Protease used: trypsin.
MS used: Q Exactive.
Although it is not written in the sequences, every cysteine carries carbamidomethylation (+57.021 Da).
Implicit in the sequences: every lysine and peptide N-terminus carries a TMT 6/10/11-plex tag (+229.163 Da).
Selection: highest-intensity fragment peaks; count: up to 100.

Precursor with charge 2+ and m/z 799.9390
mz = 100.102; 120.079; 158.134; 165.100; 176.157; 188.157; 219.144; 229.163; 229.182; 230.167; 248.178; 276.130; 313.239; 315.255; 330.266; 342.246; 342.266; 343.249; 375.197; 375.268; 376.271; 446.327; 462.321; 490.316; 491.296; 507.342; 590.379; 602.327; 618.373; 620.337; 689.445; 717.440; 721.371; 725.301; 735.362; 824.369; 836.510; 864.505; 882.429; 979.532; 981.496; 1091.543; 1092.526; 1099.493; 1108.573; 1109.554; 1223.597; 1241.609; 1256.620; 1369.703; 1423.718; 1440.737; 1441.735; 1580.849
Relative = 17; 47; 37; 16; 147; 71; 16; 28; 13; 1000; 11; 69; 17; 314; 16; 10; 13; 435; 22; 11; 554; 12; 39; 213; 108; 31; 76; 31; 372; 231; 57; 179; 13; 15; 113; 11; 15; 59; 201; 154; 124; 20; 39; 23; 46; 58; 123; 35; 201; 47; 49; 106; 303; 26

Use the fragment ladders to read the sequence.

Precursor record: m/z 799.9390 | charge 2+ | neutral mass 1597.863 Da.

y series, reading in from the C-terminus, initial value water plus a proton (19.018):
y1 376.271: +357.253 = K(+229.16)
y2 491.296: +115.025 = D
y3 620.337: +129.041 = E
y4 735.362: +115.025 = D
y5 882.429: +147.067 = F
y6 981.496: +99.067 = V
y7 1109.554: +128.058 = Q
y8 1256.620: +147.066 = F
The whole peptide (MH+) lies 342.25 above the last y ion, matching L/I with the terminal +229.16

Take a proton (1.007) as the start and read the b series from the N-terminus:
b1 343.249: +342.242 = L/I with the terminal +229.16
b2 490.316: +147.067 = F
b3 618.373: +128.057 = Q
b4 717.440: +99.067 = V
b5 864.505: +147.065 = F
b6 979.532: +115.027 = D
b7 1108.573: +129.041 = E
b8 1223.597: +115.024 = D
Gap between the last b ion and the whole peptide (MH+, less water): 357.26 = K(+229.16)

With a calculated mass of 1597.876 Da, IFQVFDEDK is the matched peptide. Note that the steps do not separate L from I.

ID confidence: confident
Peak assignments:
230.167 → tag ion
376.271 → y1
343.249 → b1
618.373 → b3
315.255 → a1
620.337 → y3
490.316 → b2
882.429 → y5
1256.620 → y8
717.440 → b4
979.532 → b6
981.496 → y6
1223.597 → b8
735.362 → y4
491.296 → y2
590.379 → a3
276.130 → internal FQ
864.505 → b5
1109.554 → y7
689.445 → a4
120.079 → imm. F
1108.573 → b7
462.321 → a2
1092.526 → y7-17
602.327 → y3-18
375.197 → internal FQV
1091.543 → b7-17
836.510 → a5